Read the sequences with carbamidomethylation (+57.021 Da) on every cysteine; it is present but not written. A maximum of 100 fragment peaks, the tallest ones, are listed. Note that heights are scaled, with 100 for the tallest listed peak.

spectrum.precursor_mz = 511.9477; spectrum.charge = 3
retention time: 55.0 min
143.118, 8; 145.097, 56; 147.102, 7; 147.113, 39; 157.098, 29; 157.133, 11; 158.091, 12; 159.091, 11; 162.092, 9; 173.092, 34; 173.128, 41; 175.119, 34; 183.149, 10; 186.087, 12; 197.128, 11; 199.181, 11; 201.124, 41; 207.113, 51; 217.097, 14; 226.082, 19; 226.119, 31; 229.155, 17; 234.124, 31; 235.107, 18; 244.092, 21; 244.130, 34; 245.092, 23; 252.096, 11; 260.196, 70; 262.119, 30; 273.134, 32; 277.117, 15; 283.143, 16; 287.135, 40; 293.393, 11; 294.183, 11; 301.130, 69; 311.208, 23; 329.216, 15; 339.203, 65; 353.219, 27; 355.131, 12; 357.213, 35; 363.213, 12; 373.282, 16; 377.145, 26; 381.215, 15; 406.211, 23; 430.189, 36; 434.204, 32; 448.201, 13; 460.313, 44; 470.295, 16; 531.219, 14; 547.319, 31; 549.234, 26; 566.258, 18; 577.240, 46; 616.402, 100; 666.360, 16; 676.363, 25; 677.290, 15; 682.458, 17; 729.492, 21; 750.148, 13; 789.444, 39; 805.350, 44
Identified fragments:
ion	m/z
a2	145.097
y1	147.113
b2	173.092
internal-GVS-H2O	226.119
internal-GVS	244.130
y2	260.196
b3	287.135
internal-LGVS	357.213
y3	373.282
internal-NFD	377.145
a4	406.211
b4	434.204
y4	460.313
b5-H2O	531.219
b5	549.234
y6	616.402
b6	677.290
y7	729.492
b7	805.350
Putative peptide: TANFDQQLGVSIIK, 99%
PTMs: none
Calculated mass: 1532.8199 Da
Error: +0.9 ppm
Explained intensity: 39%
Cleavages seen: 11 of 13
Precursor neutral mass: 1532.821 Da
Residues whose order the peaks leave open: T1-A2, G9-V10

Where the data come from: Sample species: Madurella mycetomatis. Conditions of this sample: strain: MM55; material: mycelia; treatment: iron limitation; time: 7 days; medium: iron-deplete yeast nitrogen base with glucose and glutamine, pH 6.5; extract: SDS lysate, FASP tryptic digest. enzyme=trypsin. The fragmentation method was HCD, and the measurements were made on Q Exactive.